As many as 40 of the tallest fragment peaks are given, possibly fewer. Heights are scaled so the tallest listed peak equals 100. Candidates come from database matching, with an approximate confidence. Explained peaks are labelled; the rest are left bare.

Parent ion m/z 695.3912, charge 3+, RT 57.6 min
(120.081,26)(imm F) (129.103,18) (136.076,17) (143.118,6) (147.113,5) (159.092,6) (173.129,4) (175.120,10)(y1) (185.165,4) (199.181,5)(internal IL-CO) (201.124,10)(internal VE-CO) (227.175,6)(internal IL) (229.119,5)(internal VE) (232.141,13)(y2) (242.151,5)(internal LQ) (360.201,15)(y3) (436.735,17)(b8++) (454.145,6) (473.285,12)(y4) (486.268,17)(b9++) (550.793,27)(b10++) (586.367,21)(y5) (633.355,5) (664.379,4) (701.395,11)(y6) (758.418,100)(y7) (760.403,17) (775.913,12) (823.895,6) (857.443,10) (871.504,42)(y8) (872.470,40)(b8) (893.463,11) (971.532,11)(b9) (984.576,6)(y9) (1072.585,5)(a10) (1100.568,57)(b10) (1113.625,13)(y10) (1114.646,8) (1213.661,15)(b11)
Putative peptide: ARPAFSELVEILGDLLQGR
Confidence in the match: 99%
Modified residues: none; Chemical formula: C93H154N26O28; Error: +4.4 ppm; Source protein: Vascular endothelial growth factor receptor 3 (FLT4, P35916); Organism: Homo sapiens; Observed mass: 2083.152 Da

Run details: The analysed material came from Homo sapiens. Cleavage enzyme: trypsin. The peptide ions were fragmented by HCD.